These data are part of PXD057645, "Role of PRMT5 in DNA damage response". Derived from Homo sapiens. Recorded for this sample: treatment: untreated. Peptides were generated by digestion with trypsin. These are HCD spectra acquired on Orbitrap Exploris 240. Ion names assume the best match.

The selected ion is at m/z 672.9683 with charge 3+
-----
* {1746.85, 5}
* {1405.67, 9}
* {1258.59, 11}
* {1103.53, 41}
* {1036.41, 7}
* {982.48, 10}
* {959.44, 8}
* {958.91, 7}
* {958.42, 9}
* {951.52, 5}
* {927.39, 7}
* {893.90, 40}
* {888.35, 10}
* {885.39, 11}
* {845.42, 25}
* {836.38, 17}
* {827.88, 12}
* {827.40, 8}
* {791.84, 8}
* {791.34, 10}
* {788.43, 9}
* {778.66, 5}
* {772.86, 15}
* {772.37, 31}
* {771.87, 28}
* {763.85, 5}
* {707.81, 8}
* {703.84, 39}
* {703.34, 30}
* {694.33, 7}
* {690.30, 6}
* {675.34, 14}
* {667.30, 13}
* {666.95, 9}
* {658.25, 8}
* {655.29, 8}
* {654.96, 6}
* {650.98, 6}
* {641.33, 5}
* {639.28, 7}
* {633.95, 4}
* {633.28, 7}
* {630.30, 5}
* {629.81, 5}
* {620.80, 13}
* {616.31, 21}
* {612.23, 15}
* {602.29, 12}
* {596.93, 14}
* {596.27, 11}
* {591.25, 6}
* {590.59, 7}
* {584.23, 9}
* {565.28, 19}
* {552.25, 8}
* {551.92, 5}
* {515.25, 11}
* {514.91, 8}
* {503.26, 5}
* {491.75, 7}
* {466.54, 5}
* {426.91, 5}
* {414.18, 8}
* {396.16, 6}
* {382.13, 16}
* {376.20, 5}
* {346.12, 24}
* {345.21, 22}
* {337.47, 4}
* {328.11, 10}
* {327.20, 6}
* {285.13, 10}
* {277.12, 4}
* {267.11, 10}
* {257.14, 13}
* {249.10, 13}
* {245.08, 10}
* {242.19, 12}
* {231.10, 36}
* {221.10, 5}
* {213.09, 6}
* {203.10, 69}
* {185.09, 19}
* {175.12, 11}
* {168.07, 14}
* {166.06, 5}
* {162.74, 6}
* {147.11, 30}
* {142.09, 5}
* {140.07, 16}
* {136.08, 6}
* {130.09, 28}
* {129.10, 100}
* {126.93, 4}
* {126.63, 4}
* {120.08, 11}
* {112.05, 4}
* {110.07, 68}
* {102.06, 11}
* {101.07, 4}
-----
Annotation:
147.11,y1
345.21,y3
602.29,y5
845.42,y7
982.48,y8
491.75,y8++
565.28,y9++
1258.59,y10
629.81,y10++
1405.67,y11
703.34,y11++
771.87,y12++
836.38,y13++
893.90,y14++
596.27,y14+++
958.42,y15++
639.28,y15+++
231.10,b2
346.12,b3
612.23,b5
888.35,b7
129.10,y1-H2O
130.09,y1-NH3
327.20,y3-H2O
620.80,y10-H2O++
694.33,y11-H2O++
827.40,y13-H2O++
827.88,y13-NH3++
885.39,y14-NH3++
213.09,b2-H2O
328.11,b3-H2O
927.39,b15-NH3++
203.10,a2
584.23,a5
666.95,p-H2O+++
667.30,p-NH3+++
245.08,internal ED
249.10,internal EH-H2O
257.14,internal HF-CO
267.11,internal EH
277.12,internal FE
285.13,internal HF
382.13,internal DEH
396.16,internal EHF-H2O
414.18,internal EHF
102.06,immonium E
110.07,immonium H
120.08,immonium F
703.84,y11++ 13C
772.37,y12++ 13C
Rank 1: TEDEHFEFHSRPC[+57.0215]PTK
Confidence in the match: secure, 99%
PTMs: carbamidomethylation on C13; Chemical formula: C87H125N25O29S; Calculated mass: 2015.8796 Da; Protein: Targeting protein for Xklp2 (TPX2, Q9ULW0)